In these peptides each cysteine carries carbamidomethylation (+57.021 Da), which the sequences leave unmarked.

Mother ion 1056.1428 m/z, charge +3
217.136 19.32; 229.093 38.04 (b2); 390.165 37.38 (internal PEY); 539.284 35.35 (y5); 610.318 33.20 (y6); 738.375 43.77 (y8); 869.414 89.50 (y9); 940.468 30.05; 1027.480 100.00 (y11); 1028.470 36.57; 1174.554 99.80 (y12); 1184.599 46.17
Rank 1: NNPEYSSFFGVMGASSAM(+15.99)VFSAMGAAYGTAK
Probability: 0.45
Competing matches: NNPEYSSFFGVM(+15.99)GASSAMVFSAMGAAYGTAK - 0.45
The fragments leave the site open.
Observed mass: 3165.407 Da

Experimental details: The sample analysed here came from Mus musculus. Sample conditions: strain: GAN-KP gastric cancer cells; material: extracellular vesicles from conditioned medium. The enzyme used for digestion was trypsin. Spectrometer: Q Exactive.